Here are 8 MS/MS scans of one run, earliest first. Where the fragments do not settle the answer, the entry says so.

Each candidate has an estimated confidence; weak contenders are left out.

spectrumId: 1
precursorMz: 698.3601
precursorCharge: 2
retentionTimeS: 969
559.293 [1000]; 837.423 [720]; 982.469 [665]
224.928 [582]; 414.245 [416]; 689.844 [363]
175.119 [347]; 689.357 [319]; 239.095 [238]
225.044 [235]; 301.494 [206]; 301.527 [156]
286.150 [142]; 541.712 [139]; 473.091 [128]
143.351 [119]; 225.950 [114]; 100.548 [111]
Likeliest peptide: EVTHRDVAANGAR 0.35 or other 0.65
Assignments:
- 559.293: y6
- 837.423: b7
- 689.844: precursor-NH3^2
- 175.119: y1
- 689.357: precursor-H2O^2
- 286.150: y3-NH3

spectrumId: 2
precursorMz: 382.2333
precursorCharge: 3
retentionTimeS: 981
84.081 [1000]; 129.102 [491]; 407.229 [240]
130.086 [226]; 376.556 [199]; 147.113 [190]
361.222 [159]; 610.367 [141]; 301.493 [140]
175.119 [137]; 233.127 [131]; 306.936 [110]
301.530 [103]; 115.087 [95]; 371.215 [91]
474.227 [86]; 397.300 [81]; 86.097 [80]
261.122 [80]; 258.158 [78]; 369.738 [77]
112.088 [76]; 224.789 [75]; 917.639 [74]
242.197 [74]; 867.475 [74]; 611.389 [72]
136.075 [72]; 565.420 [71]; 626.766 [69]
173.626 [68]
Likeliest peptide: KLRKPDPYK 0.55 or other 0.45
Assignments:
- 84.081: immonium K-NH3
- 129.102: y1-H2O
- 407.229: y3
- 130.086: y1-NH3
- 376.556: precursor-NH3^3
- 147.113: y1
- 361.222: b6-NH3^2
- 86.097: immonium L/I
- 369.738: b6^2
- 112.088: immonium R-NH3
- 136.075: immonium Y

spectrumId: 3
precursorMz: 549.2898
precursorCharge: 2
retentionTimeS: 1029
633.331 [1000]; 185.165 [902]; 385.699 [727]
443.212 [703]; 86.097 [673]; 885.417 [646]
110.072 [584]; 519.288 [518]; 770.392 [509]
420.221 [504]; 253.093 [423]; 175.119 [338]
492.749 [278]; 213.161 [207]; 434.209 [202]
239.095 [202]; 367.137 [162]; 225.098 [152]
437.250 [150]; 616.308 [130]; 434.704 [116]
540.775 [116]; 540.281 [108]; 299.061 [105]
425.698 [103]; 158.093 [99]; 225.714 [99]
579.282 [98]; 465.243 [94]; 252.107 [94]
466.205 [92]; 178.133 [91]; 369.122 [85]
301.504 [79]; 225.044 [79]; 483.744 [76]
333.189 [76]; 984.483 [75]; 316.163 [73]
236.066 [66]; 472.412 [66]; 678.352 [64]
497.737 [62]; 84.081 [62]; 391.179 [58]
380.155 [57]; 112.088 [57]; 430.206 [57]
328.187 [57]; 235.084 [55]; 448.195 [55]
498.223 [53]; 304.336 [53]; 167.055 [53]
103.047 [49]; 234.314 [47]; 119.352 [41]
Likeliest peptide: unidentified

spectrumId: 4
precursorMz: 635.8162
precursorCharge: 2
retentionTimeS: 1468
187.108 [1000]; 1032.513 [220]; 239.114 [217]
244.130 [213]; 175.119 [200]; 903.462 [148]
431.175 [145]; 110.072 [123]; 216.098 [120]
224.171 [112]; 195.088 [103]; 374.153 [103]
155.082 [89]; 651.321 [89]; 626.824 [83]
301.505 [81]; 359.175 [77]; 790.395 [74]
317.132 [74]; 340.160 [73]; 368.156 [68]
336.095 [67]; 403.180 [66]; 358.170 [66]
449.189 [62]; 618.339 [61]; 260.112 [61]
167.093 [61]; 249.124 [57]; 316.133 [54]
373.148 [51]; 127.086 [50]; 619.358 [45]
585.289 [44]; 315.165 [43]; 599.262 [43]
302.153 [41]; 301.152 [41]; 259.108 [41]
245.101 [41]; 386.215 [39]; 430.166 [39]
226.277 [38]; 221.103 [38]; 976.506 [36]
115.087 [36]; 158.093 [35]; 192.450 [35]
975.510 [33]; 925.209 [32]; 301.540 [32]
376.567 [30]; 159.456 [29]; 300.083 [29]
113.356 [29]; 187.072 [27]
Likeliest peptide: THELC[Carbamidomethyl]EQVVR 0.90
Modified residues: carbamidomethylation on C5; Bonds covered: 4 of 9; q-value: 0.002
Assignments:
- 1032.513: y8
- 239.114: b2
- 175.119: y1
- 903.462: y7
- 110.072: immonium H
- 340.160: a3
- 368.156: b3
- 585.289: y9^2
- 221.103: b2-H2O
- 158.093: y1-NH3

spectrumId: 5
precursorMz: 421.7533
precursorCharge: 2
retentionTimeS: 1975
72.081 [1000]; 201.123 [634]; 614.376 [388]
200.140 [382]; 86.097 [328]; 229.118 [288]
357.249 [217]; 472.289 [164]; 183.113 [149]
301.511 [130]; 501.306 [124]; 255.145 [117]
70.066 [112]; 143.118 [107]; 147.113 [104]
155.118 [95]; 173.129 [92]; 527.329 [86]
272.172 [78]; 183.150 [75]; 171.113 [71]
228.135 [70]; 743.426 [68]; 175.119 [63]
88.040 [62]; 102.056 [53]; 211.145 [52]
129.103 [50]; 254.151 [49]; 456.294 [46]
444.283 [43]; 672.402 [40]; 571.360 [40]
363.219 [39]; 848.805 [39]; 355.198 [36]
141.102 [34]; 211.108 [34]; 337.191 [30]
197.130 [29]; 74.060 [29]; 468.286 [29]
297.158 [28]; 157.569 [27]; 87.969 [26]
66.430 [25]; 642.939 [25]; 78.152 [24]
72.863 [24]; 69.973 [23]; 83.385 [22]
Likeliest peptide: VELGSPIK 0.95
Modified residues: none; Bonds covered: 6 of 7; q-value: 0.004; Protein: Large ribosomal subunit protein bL9 (rplI, A0ABY6IBA9); Protein positions: 115-122; Taxon: Streptomyces peucetius
Assignments:
- 72.081: immonium V
- 201.123: a2
- 614.376: y6
- 86.097: immonium L/I
- 229.118: b2
- 357.249: y3
- 501.306: y5
- 70.066: immonium P
- 143.118: int. LG-CO
- 147.113: y1
- 183.150: int. PI-CO
- 171.113: int. LG
- 743.426: y7
- 102.056: immonium E
- 211.145: int. PI
- 129.103: y1-H2O
- 444.283: y4
- 363.219: y7-H2O^2
- 355.198: int. LGSP
- 211.108: b2-H2O

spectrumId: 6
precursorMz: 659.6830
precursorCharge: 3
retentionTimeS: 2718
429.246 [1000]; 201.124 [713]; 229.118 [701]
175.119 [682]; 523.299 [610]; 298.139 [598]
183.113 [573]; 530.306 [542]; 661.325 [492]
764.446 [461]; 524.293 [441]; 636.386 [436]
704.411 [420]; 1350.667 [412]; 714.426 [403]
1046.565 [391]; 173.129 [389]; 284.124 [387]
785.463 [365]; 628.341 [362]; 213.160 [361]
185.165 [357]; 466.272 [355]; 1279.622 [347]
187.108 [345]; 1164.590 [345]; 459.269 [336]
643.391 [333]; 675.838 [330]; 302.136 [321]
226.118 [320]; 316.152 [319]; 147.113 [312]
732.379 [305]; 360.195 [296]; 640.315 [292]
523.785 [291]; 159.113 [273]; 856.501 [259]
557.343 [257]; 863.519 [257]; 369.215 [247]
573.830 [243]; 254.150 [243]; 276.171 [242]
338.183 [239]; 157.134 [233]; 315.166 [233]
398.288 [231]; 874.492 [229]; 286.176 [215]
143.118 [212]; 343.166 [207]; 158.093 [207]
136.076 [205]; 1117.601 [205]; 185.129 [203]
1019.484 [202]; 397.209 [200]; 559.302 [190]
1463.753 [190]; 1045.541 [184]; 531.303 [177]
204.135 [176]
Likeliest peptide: no reliable match

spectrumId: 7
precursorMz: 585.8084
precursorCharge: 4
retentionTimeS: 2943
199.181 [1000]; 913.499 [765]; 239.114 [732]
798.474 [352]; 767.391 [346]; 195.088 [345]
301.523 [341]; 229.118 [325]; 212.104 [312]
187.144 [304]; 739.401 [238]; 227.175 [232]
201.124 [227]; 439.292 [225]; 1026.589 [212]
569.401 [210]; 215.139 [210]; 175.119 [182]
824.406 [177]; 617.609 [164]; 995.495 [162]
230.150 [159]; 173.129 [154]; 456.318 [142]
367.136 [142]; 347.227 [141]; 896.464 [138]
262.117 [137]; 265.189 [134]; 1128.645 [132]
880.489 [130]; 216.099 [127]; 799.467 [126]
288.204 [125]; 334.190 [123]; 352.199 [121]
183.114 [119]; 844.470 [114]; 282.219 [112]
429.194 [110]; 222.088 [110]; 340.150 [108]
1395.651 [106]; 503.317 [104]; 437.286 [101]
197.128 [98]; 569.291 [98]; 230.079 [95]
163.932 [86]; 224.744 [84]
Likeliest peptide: none found

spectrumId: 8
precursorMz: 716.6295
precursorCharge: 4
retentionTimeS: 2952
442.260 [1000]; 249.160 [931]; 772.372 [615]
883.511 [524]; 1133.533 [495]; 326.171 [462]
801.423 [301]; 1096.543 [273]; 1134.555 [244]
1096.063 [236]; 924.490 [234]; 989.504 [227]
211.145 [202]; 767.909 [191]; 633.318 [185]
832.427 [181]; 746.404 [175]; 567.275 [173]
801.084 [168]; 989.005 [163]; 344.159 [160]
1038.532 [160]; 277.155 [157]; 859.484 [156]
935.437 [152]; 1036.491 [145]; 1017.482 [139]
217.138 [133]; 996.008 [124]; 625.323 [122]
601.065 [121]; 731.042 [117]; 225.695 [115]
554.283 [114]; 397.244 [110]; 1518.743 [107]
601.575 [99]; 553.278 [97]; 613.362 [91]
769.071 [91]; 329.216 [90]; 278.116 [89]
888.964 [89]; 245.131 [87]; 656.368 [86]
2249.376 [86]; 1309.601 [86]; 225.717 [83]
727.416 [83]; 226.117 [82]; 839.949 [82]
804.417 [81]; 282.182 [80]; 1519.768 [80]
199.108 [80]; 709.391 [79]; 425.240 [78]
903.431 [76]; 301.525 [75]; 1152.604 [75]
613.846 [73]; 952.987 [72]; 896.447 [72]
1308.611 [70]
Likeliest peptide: not identified

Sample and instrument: Taxon: Streptomyces peucetius subsp. caesius. Digestion enzyme: trypsin. Instrument = Q Exactive HF; fragmentation = HCD.